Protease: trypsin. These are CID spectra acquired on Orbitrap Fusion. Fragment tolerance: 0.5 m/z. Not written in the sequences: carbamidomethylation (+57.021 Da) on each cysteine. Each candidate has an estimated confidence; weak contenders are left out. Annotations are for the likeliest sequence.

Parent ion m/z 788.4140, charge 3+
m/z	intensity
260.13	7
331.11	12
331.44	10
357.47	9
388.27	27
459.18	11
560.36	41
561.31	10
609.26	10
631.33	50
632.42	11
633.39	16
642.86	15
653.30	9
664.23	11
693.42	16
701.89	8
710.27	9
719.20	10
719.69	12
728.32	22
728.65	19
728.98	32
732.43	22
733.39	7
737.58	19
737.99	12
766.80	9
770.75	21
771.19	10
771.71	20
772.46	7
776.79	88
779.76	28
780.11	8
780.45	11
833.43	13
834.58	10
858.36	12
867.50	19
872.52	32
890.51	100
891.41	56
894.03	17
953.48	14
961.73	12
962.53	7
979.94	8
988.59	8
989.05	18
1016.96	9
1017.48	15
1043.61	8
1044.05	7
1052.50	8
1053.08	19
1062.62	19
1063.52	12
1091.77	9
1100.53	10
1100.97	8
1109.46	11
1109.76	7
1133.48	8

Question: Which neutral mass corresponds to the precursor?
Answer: Taking the proton mass 1.00728 off the m/z and then multiplying by 3 gives 2362.220 Da.

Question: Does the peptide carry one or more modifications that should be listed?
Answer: No, nothing to report.

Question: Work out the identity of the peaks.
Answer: 260.13 is y2, 331.11 is y3, 388.27 is y4, 459.18 is y5, 560.36 is y6, 732.43 is y8, 833.43 is y9, 890.51 is y10, 1062.62 is y12, 1133.48 is y13, 653.30 is y15++, 728.32 is b7, 701.89 is b15++, 737.58 is b16++, 953.48 is b21++, 988.59 is b22++, 1017.48 is b23++, 1052.50 is b24++, 872.52 is y10-H2O, 1043.61 is b24-H2O++, 631.33 is b6 or y7, 561.31 is y6 isotope, 733.39 is y8 isotope, 891.41 is y10 isotope, 1063.52 is y12 isotope

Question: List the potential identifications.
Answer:
#1 KVNTTSPTTGAATATAGTTATAGALK (confidence 99%)

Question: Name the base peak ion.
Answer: m/z 890.51: y10, the last 10 residues (GTTATAGALK), charge 1+.

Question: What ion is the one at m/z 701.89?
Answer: The annotation at m/z 701.89 is b15++, which stands for the first 15 residues (KVNTTSPTTGAATAT), charge 2+.

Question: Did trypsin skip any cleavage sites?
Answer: Missed after K1; count 1.